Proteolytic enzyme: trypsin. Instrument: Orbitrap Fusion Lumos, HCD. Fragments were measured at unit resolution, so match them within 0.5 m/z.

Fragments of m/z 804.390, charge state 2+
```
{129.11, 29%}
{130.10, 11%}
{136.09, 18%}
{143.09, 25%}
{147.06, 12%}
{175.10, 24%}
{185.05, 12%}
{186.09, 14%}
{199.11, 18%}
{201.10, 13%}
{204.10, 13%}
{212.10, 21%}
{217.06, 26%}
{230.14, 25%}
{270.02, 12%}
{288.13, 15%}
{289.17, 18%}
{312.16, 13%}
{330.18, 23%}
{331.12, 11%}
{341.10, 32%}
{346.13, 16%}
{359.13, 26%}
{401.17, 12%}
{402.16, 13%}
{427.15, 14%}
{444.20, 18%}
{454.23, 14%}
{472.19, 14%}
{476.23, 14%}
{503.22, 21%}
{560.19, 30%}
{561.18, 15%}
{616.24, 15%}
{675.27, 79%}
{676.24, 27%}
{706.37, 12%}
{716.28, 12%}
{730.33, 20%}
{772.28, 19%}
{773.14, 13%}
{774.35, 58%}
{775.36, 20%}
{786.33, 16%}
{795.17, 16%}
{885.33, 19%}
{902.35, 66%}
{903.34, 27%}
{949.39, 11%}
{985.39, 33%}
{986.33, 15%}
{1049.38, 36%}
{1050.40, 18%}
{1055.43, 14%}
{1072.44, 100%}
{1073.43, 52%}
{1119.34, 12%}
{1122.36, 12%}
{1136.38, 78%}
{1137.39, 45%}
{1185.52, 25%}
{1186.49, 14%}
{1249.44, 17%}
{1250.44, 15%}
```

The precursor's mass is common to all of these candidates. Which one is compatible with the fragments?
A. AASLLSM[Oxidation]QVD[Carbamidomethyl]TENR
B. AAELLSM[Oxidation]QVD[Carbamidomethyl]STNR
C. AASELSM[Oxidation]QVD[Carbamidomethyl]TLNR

C - AASELSM[Oxidation]QVD[Carbamidomethyl]TLNR. The b and y ion matches total 4 for A, 3 for B and 15 for C.

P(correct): 0.90
Ion assignments: y5 (675.27) | y9 (1136.38) | y7 (902.35) | y6 (774.35) | y9 M+1 (1137.39) | y8 (1049.38) | b4-H2O (341.10) | y5 M+1 (676.24) | y7 M+1 (903.34) | b4 (359.13) | b3 (230.14) | b2 (143.09) | y1 (175.10) | y4 (503.22) | b3-H2O (212.10) | y6 M+1 (775.36) | y7-NH3 (885.33) | a5 (444.20) | y2 (289.17) | y8 M+1 (1050.40) | y10 (1249.44) | precursor-H2O^2 (795.17) | y10 M+1 (1250.44) | b5-H2O (454.23) | b5 (472.19) | y3 (402.16) | b7 (706.37)